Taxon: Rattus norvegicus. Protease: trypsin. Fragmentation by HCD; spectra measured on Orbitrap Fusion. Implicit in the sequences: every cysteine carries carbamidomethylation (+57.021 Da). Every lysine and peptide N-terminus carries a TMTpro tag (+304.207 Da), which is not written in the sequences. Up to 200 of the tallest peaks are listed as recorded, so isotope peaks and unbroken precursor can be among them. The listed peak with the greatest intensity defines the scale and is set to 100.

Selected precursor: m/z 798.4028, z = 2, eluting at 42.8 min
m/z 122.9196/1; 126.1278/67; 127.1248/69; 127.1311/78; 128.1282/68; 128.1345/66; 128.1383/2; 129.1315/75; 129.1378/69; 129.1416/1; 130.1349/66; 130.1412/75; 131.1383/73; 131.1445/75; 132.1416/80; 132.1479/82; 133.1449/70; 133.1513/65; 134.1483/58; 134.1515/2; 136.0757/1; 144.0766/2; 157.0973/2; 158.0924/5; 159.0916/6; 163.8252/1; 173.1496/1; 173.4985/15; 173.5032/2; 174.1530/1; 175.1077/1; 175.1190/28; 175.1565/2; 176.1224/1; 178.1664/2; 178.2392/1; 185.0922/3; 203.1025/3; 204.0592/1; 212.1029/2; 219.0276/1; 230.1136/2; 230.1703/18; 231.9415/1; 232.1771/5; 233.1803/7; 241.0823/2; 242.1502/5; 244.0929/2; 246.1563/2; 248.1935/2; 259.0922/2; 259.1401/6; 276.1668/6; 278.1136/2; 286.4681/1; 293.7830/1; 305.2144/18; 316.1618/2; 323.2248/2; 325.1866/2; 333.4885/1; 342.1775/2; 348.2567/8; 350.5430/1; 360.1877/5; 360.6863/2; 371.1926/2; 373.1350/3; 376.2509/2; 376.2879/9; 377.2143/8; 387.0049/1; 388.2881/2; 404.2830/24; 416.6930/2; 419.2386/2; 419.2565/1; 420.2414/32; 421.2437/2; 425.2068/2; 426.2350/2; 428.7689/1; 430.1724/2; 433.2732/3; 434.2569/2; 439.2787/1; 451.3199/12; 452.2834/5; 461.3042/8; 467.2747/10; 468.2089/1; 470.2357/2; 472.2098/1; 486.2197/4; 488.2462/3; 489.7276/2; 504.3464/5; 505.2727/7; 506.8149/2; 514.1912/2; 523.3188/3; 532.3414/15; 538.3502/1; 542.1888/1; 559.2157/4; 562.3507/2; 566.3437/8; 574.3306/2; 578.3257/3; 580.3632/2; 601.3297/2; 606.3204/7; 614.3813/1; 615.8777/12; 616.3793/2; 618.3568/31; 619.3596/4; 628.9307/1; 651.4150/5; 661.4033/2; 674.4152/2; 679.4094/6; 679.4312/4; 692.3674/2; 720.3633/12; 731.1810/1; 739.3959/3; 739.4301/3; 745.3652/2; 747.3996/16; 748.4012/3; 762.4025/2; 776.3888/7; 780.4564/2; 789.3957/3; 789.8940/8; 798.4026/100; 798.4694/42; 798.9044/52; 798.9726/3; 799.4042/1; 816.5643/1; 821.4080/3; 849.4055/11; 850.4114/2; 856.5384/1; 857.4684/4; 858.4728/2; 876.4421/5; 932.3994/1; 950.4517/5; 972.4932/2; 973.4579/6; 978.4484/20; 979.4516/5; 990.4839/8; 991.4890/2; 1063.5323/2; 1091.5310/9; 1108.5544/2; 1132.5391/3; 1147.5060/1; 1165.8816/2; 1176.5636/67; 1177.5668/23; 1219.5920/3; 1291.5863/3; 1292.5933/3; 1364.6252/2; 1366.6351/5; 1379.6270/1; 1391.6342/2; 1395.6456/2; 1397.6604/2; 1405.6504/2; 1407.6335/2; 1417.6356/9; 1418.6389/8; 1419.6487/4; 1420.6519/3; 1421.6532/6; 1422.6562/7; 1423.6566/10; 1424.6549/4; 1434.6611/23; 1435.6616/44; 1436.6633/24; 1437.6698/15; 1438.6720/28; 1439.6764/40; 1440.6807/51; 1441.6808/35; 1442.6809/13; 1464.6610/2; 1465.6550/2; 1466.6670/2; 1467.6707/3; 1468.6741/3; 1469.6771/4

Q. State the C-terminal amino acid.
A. Arginine, i.e. R.

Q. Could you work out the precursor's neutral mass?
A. 1594.791 Da, i.e. (m/z − 1.00728) × 2.

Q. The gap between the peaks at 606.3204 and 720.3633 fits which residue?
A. Spacing 114.0429 -> asparagine (N), residue mass 114.0429.

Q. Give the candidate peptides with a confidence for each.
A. DWNEELQTTR
Match probability: 0.99

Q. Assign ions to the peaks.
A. 798.4026 [parent^2] | 132.1479 [reporter] | 132.1416 [reporter] | 127.1311 [reporter] | 129.1315 [reporter] | 130.1412 [reporter] | 131.1445 [reporter] | 131.1383 [reporter] | 133.1449 [reporter] | 127.1248 [reporter] | 129.1378 [reporter] | 128.1282 [reporter] | 1176.5636 [y9] | 126.1278 [reporter] | 128.1345 [reporter] | 130.1349 [reporter] | 133.1513 [reporter] | 134.1483 [reporter] | 798.9044 [parent^2 13C] | 420.2414 [b1] | 618.3568 [y5] | 175.1190 [y1] | 1177.5668 [y9 13C] | 978.4484 [b5] | 305.2144 [cleaved tag] | 747.3996 [y6] | 720.3633 [b3] | 849.4055 [b4] | 1091.5310 [b6] | 789.8940 [parent-NH3^2] | 377.2143 [y3] | 990.4839 [y8] | 505.2727 [y4] | 606.3204 [b2] | 259.1401 [y2-NH3] | 973.4579 [y8-NH3] | 159.0916 [imm W] | 276.1668 [y2] | 158.0924 [y1-NH3] | 979.4516 [b5 13C] | 876.4421 [y7] | 360.1877 [y3-NH3] | 950.4517 [a5] | 619.3596 [y5 13C] | 559.2157 [int. WNEE] | 486.2197 [int. NEEL] | 488.2462 [y4-NH3] | 373.1350 [int. NEE] | 748.4012 [y6 13C] | 1219.5920 [b7] | 578.3257 [a2] | 789.3957 [parent-H2O^2] | 821.4080 [a4] | 1063.5323 [a6] | 850.4114 [b4 13C] | 371.1926 [int. ELQ] | 430.1724 [int. WNE] | 991.4890 [y8 13C] | 692.3674 [a3] | 601.3297 [y5-NH3] | 421.2437 [b1 13C] | 134.1515 [reporter] | 128.1383 [reporter] | 129.1416 [reporter] | 799.4042 [parent^2 13C2] | 176.1224 [y1 13C]

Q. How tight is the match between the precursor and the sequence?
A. Compared with the calculated m/z (798.4029), the error amounts to -0.1 ppm.

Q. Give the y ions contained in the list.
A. y1, y2, y3, y4, y5, y6, y7, y8 and y9.

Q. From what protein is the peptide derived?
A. Clustered mitochondria protein homolog (Cluh, A0A0U1RRV5), residues 394 to 403; the same sequence is also encoded elsewhere (other genes: 1).

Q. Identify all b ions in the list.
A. b1, b2, b3, b4, b5, b6 and b7.